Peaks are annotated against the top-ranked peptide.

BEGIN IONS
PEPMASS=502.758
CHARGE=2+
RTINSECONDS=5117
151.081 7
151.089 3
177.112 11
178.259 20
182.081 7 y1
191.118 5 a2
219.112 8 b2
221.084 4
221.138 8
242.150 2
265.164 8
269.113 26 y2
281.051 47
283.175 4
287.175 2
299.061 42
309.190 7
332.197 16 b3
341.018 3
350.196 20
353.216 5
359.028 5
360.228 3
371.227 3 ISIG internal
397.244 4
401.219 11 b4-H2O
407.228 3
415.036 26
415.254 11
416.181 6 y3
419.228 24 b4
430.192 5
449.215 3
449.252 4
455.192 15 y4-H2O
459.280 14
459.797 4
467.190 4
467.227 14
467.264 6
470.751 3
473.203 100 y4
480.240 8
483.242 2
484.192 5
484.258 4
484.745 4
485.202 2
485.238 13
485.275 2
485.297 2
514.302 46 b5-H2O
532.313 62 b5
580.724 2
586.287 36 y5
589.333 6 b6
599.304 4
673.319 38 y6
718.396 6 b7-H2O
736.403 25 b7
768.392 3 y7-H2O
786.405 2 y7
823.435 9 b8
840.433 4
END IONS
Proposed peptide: AFISIGFSY
Confidence: 99%
Modified residues: none; Explained intensity: 56%; Cleavages seen: 7 of 8; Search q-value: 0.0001; Stretches of unproven order: A1-F2

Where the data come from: The specimen is from Homo sapiens. Conditions of this sample: material: brain tumor tissue; clinical group: medulloblastoma; extract: HLA class I immunoprecipitation (W6/32). A protease was not used on the sample before the peptides were measured. Precursors were fragmented using CID; instrument: Orbitrap Fusion Lumos.